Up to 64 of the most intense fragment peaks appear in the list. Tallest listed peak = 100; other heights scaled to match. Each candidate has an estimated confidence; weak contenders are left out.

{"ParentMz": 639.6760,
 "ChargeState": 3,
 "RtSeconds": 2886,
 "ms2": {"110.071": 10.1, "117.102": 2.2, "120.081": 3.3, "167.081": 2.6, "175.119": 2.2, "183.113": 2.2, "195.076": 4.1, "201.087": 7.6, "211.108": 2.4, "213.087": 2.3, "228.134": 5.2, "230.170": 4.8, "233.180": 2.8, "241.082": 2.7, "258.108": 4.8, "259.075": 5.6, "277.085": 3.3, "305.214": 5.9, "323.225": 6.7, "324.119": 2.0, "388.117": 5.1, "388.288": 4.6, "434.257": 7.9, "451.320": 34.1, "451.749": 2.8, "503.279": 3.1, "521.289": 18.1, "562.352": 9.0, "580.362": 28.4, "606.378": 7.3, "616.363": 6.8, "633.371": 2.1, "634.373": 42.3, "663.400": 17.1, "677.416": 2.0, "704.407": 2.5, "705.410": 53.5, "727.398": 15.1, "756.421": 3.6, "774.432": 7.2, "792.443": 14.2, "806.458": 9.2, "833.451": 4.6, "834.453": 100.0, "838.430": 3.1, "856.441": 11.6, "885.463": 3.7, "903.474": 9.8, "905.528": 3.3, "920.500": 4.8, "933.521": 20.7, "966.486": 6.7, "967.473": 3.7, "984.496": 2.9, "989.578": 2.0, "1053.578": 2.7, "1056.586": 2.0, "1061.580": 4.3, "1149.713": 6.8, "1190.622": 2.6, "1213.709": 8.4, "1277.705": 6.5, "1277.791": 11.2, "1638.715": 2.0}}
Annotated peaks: 451.320 -> y1 +K[+304.2071], 580.362 -> y2 +E, 727.398 -> y3 +M[+15.9949], 856.441 -> y4 +E, 984.496 -> y5 +Q, 434.257 -> b1 +[+304.2071]-E, 521.289 -> b2 +S, 634.373 -> b3 +I, 705.410 -> b4 +A, 834.453 -> b5 +E, 933.521 -> b6 +V, 1061.580 -> b7 +Q, 1190.622 -> b8 +E, 562.352 -> y2-H2O, 663.400 -> y3-CH4SO, 792.443 -> y4-CH4SO, 838.430 -> y4-H2O, 920.500 -> y5-CH4SO, 966.486 -> y5-H2O, 967.473 -> y5-NH3, 503.279 -> b2-H2O, 616.363 -> b3-H2O, 606.378 -> a3, 677.416 -> a4, 806.458 -> a5, 905.528 -> a6, 201.087 -> int. AE, 228.134 -> int. VQ, 258.108 -> int. QE, 259.075 -> int. EM[+15.9949]-H2O, 277.085 -> int. EM[+15.9949], 305.214 -> cleaved tag
Possible sequences:
- [+304.2071]-ESIAEVQEM[+15.9949]EK[+304.2071] [0.99]
Modifications: a TMTpro tag on the N-terminus, oxidation on M9 and a TMTpro tag on K11
Formula: C69[13C]14H139N15[15N]4O29S
Monoisotopic mass: 1916.0058 Da
Explained intensity: 77%
Cleavages seen: 10 of 10
Observed mass: 1916.006 Da

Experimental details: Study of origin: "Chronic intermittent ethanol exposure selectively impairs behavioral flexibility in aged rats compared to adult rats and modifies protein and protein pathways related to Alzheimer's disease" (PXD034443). The biological source of the sample is Rattus norvegicus. Sample conditions: material: hippocampus; time: aged (70 weeks old at start); tmt mix: ethanol gavage and water gavage rats; fraction: 11. The peptides come from proteins digested with trypsin. Mass spectrometer used: Q Exactive HF.